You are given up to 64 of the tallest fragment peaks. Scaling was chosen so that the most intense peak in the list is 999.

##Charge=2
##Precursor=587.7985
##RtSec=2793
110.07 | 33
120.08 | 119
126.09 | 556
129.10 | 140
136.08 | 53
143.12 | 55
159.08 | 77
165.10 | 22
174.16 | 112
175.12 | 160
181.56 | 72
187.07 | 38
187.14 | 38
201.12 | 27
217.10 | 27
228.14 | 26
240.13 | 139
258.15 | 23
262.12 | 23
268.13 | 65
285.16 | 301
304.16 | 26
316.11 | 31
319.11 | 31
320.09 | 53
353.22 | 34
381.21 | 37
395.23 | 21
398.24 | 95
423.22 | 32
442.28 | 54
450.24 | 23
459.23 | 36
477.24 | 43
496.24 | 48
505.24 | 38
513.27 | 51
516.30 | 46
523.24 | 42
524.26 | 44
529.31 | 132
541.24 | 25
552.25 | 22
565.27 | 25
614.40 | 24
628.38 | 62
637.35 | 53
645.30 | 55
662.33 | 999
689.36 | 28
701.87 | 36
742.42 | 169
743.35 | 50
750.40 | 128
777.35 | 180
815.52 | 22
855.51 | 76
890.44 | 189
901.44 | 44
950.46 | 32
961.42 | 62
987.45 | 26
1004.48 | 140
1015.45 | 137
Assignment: K(ac)NLDPFNER [0.98]
Mods: acetylation on K1 | Mass error: +3.9 ppm | Bonds covered: 7 of 8 | Source protein: Oligomycin resistance ATP-dependent permease YOR1 (YOR1, P53049) | Neutral mass: 1173.582 Da
Marked peaks: 662.33 -> y5+; 126.09 -> imm K(ac)-NH3; 285.16 -> b2+; 890.44 -> y7+; 777.35 -> y6+; 175.12 -> y1+; 1004.48 -> y8+; 120.08 -> imm F; 398.24 -> b3+; 268.13 -> b2-NH3+; 143.12 -> a1+; 645.30 -> y5-NH3+; 513.27 -> b4+; 496.24 -> b4-NH3+; 381.21 -> b3-NH3+; 987.45 -> y8-NH3+; 304.16 -> y2+; 228.14 -> int NL; 565.27 -> y4+; 262.12 -> int FN

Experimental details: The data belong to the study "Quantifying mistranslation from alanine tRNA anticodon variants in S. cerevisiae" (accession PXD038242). Sample: Saccharomyces cerevisiae. The protease here was trypsin. Precursors were fragmented using HCD; instrument: Orbitrap Eclipse.